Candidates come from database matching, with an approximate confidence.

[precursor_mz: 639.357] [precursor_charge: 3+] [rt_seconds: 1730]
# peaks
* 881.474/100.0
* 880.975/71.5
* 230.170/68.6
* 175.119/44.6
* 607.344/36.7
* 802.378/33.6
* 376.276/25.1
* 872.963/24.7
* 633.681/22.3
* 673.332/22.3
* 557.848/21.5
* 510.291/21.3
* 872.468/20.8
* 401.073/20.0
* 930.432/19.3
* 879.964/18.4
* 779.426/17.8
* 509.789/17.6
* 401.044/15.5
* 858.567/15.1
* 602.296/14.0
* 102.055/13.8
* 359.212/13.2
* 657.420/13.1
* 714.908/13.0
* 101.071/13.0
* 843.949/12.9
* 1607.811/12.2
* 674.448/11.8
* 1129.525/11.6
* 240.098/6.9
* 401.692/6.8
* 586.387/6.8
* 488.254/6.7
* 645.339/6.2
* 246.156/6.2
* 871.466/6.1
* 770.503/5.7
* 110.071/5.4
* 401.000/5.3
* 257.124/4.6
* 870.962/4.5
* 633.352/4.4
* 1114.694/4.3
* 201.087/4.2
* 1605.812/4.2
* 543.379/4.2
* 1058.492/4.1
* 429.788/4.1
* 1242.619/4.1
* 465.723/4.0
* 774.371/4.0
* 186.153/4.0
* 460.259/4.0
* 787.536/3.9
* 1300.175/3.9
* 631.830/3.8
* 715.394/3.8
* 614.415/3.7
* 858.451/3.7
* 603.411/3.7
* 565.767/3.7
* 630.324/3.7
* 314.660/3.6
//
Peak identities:
101.07 imm(Q)
102.06 imm(E)
175.12 y1
230.17 intact tag
359.21 b1
429.79 y6²⁺
460.26 a2
488.25 b2
557.85 y8²⁺
586.39 y3-NH3
602.30 b3
603.41 y3
633.35 precursor-H2O³⁺
633.68 precursor-NH3³⁺
645.34 a4
657.42 y4-NH3
673.33 b4
674.45 y4
714.91 y11²⁺
770.50 y5-NH3
779.43 y12²⁺
787.54 y5
802.38 b5
858.57 y6
871.47 b12²⁺
930.43 b6
1058.49 b7
1114.69 y8
1129.53 b8
1242.62 b9
Possible peptides: {"[TMT6plex]-EENAEQQALAAK[TMT6plex]R": 0.99}
Chemical formula: C75[13C]8H140N22[15N]2O27; Theoretical neutral mass: 1915.0529 Da; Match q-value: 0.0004; Order taken from the database: A11-K12

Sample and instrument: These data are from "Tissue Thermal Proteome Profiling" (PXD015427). Taxonomy: Rattus norvegicus. Enzyme used for proteolysis: trypsin. The instrument was Q Exactive, and the fragmentation method was HCD.